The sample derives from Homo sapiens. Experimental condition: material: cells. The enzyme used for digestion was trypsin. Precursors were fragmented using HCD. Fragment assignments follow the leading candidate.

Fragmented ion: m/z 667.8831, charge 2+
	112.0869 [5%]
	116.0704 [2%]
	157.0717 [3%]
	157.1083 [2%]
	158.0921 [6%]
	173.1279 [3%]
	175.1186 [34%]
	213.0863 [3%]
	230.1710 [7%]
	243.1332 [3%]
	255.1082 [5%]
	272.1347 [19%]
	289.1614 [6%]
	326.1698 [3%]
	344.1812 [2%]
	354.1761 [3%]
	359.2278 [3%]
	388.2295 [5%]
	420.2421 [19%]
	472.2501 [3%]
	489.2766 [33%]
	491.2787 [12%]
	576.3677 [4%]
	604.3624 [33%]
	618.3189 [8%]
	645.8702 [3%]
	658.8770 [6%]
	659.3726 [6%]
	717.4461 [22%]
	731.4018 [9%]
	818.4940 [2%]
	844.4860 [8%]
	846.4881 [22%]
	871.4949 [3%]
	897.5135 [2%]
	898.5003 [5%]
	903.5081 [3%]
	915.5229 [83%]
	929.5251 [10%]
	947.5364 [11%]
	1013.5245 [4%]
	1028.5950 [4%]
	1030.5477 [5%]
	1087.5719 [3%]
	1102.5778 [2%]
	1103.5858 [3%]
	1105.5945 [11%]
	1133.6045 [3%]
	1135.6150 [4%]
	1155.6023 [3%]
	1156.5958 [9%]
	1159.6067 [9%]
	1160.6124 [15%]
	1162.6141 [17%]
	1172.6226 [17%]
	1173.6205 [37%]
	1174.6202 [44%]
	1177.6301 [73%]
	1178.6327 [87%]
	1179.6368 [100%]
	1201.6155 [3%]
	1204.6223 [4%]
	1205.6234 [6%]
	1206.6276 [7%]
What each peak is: 112.0869 -> imm. R-NH3, 157.1083 -> y1-H2O, 158.0921 -> y1-NH3, 175.1186 -> y1, 243.1332 -> internal LE, 272.1347 -> y2-NH3, 289.1614 -> y2, 326.1698 -> internal LET-H2O, 344.1812 -> internal LET, 388.2295 -> y3, 420.2421 -> b1, 472.2501 -> y4-NH3, 489.2766 -> y4, 491.2787 -> b2, 576.3677 -> a3, 604.3624 -> b3, 618.3189 -> y5, 658.8770 -> precursor-H2O^2, 659.3726 -> precursor-NH3^2, 717.4461 -> b4, 731.4018 -> y6, 818.4940 -> a5, 844.4860 -> y7, 846.4881 -> b5, 897.5135 -> y8-H2O, 898.5003 -> y8-NH3, 915.5229 -> y8, 929.5251 -> b6-H2O, 947.5364 -> b6, 1028.5950 -> b7-H2O
Interpretation: [TMTpro]-DALLETVNR
Confidence in the match: 0.99
Modified residues: a TMTpro tag on the N-terminus
Chemical formula: C51[13C]7H100N14[15N]2O19
Theoretical neutral mass: 1333.7526 Da
Precursor mass error: -0.7 ppm
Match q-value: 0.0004
Organism: Homo sapiens
Order not fixed by the main ion series: none